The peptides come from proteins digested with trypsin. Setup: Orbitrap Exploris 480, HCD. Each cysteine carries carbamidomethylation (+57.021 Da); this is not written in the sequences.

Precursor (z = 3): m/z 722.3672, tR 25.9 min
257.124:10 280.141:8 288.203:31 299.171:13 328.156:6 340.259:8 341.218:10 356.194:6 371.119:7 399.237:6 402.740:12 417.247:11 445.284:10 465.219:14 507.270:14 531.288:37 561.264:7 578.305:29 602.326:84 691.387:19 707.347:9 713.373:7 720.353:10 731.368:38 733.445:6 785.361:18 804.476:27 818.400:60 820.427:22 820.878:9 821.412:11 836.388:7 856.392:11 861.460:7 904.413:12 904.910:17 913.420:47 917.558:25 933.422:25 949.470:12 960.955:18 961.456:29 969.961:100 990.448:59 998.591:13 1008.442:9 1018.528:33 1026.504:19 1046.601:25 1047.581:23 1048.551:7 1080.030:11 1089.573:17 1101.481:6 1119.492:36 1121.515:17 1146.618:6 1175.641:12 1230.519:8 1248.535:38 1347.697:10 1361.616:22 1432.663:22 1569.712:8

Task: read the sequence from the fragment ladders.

The precursor is at m/z 722.3672, its charge is 3+, and its neutral mass is 2164.080 Da.

Beginning at water plus a proton (19.018), read the y ions from the C-terminus:
y2 288.203: +269.185 = a gap that fits L/I + R (order open)
y3 417.247: +129.044 = E
y4 531.288: +114.041 = N
y5 602.326: +71.038 = A
y6 731.368: +129.042 = E
y7 818.400: +87.032 = S
y8 933.422: +115.022 = D
y9 990.448: +57.026 = G
y10 1119.492: +129.044 = E
y11 1248.535: +129.043 = E
y12 1361.616: +113.081 = L/I
y13 1432.663: +71.047 = A
y14 1569.712: +137.049 = H
Between the last y ion and the whole peptide (MH+): 595.38 = an unassigned stretch

Start at 1.007 (a proton) and follow the b series from the N-terminus:
b(n) 340.259: +339.252 = an unassigned stretch
b(n) 804.476: +464.217 = an unassigned stretch
b(n) 917.558: +113.082 = L/I
b(n) 1046.601: +129.043 = E
b(n) 1175.641: +129.040 = E
b(n) 1347.697: +172.056 = a gap that fits D + G (order open)

b 340.259 plus y 1569.712 differs from the neutral mass plus two protons by 256.12 = possibly Q + Q

Together the steps give [gap 339.252][gap 256.12]HALEEGDSEANE[gap 269.185], with each open stretch written as its mass. L stands for leucine or isoleucine, which have the same mass.

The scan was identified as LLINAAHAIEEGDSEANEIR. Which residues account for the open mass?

Gap 339.252 -> LLI (339.252)
Gap 256.12 -> NAA (256.117)
Gap 269.185 -> IR (269.185)
Peptide mass: 2164.076 Da (calculated).

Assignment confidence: 99%
Ion assignments: 969.961 y18^2, 602.326 y5, 818.400 y7, 990.448 y9, 913.420 y17^2, 731.368 y6, 1248.535 y11, 531.288 y4, 1119.492 y10, 288.203 y2, 961.456 y18-NH3^2, 804.476 b8, 1046.601 b10, 933.422 y8, 917.558 b9, 1432.663 y13, 1361.616 y12, 1026.504 y19^2, 785.361 y14^2, 960.955 y18-H2O^2, 904.910 y17-NH3^2, 299.171 internal-INA, 1175.641 b11, 904.413 y17-H2O^2, 402.740 b8^2, 417.247 y3, 856.392 y16^2, 257.124 internal-NAA, 341.218 internal-LIN, 1347.697 b13, 820.878 y15^2, 1569.712 y14, 280.141 internal-AAH, 340.259 b3, 1230.519 y11-H2O, 1101.481 y10-H2O, 399.237 y3-H2O